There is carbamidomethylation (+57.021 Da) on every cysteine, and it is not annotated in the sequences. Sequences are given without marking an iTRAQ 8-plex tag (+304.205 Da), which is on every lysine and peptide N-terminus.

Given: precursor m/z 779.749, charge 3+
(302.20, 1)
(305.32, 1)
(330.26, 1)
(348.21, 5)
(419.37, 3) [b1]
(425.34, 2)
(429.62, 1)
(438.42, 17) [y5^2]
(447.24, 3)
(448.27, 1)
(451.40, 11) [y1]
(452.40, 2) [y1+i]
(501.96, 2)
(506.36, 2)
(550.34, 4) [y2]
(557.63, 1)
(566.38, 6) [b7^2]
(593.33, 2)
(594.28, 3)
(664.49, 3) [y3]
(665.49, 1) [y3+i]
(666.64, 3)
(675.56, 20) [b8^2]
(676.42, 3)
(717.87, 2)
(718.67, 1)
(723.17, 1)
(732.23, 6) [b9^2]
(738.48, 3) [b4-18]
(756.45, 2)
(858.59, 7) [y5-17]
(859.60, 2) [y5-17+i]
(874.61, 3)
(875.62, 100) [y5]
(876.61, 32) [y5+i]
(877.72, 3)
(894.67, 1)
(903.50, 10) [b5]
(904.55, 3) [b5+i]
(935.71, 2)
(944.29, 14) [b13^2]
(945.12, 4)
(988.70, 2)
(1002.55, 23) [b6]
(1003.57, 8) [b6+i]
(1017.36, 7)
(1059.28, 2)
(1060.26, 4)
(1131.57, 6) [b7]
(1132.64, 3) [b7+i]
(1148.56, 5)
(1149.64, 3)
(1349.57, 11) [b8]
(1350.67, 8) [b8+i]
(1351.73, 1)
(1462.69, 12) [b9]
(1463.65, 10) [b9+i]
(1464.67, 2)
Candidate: NSSYFVEW[Dioxidation]IPNNVK, 0.90
PTMs: dioxidation on W8
Calculated monoisotopic mass: 2336.2262 Da
Intensity explained: 81%
Bonds covered: 9 of 13

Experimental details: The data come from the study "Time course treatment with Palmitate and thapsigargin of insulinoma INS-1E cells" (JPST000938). Organism of origin: Rattus rattus. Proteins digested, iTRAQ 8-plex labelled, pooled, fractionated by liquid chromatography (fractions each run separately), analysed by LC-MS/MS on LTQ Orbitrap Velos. Sample details: material: INS-1E insulinoma cells; strain: INS-1E. Protease used: trypsin. Fragment spectra were generated by CID and measured on LTQ Orbitrap Velos. Fragment m/z values are accurate only to about 0.5.